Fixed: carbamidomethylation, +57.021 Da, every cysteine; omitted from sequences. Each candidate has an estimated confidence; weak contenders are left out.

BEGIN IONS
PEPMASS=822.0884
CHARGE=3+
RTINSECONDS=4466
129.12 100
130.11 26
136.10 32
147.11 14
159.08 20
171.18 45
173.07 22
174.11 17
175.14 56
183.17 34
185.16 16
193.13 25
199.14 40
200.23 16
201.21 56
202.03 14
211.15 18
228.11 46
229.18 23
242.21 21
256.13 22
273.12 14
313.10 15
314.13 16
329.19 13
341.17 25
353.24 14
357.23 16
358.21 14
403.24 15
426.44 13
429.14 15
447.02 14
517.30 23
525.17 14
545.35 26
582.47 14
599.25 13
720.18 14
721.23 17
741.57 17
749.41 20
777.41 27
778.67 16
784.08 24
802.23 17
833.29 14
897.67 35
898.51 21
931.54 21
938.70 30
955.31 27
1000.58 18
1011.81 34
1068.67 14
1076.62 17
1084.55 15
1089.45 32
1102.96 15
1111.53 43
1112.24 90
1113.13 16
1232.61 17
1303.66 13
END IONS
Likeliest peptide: VVVTSSITGPITGYPGWSHYGASK
Probability correct: 0.60
Close rivals: none
Neutral mass: 2463.243 Da
Labelled peaks: 129.12 (y1-H2O), 136.10 (imm(Y)), 147.11 (y1), 159.08 (imm(W)), 171.18 (a2), 199.14 (b2), 525.17 (y5), 545.35 (y10++ or a6), 749.41 (y7), 1089.45 (y10)

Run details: The sample derives from Mycolicibacterium smegmatis. Sample conditions: material: whole cells; medium: Middlebrook 7H9; time: mid-exponential phase (OD600 0.8); genotype: nagA deletion mutant. Peptides were generated by digestion with trypsin. Spectrometer: Orbitrap Fusion. The fragment scans are low resolution (about ±0.5 m/z).